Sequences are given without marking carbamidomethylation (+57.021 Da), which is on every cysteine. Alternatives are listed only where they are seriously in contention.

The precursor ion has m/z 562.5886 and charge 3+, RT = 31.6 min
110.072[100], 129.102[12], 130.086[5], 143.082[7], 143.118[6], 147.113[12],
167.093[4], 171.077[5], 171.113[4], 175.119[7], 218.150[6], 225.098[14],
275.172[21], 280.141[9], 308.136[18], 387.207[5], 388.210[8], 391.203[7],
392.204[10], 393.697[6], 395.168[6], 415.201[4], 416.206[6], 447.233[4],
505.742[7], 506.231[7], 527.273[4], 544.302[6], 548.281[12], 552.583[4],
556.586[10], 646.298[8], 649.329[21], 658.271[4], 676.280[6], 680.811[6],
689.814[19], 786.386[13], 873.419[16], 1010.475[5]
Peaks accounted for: 175.119: y1, 447.233: y4, 548.281: y5, 649.329: y6, 786.386: y7, 393.697: y7++, 873.419: y8, 1010.475: y9, 505.742: y9++, 646.298: y12++, 689.814: y13++, 171.077: b2, 308.136: b3, 395.168: b4, 676.280: b7, 680.811: y13-H2O++, 658.271: b7-H2O, 143.082: a2, 280.141: a3, 556.586: parent-H2O+++, 225.098: internal-HS, 110.072: H immonium
Ranked matches:
- [Delta:H(2)C(2)]-SGHSGSHHSHTTSQGR (prob. 85%)
Modified residues: an acetaldehyde adduct on the N-terminus; Calculated monoisotopic mass: 1684.7414 Da; Error: +1.5 ppm; Bonds covered: 10 of 15; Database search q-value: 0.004; Protein: Filaggrin (FLG, P20930); Organism: Homo sapiens; Neutral mass: 1684.744 Da

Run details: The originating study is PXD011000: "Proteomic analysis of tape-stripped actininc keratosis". Sampled organism(s): Homo sapiens. Experimental condition: material: skin stratum corneum (tape strip); clinical group: actinic keratosis lesion. The proteins were cleaved with trypsin. The fragmentation method was HCD, and the measurements were made on Q Exactive.